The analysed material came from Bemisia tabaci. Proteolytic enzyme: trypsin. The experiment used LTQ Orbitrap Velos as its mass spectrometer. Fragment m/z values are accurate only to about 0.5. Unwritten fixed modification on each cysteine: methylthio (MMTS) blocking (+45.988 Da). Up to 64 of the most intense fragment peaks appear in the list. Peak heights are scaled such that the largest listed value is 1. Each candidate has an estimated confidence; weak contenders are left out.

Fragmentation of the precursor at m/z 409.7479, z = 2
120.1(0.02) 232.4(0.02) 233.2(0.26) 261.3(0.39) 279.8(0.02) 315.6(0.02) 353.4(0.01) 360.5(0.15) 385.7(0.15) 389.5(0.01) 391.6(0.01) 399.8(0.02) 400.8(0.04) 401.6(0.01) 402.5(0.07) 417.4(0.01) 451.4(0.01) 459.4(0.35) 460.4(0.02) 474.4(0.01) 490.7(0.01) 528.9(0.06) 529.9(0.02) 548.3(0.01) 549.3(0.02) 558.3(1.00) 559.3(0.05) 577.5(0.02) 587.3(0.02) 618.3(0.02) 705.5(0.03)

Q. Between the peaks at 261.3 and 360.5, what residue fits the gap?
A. The residue mass of valine (V) is 99.1, which matches the gap of 99.2.

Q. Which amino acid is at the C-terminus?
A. It is arginine (R).

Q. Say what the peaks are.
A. y2 +GR (232.4) | y4 +GL (402.5) | y5 +G (459.4) | y6 +V (558.3) | y6^2 (279.8) | y7 +F (705.5) | b2 +LF (261.3) | b3 +V (360.5) | a2 (233.2) | precursor-H2O^2 (400.8) | imm F (120.1) | y5 13C (460.4) | y6 13C (559.3)

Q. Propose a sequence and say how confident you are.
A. LFVGGLGR 0.99

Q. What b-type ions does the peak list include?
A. b2 and b3.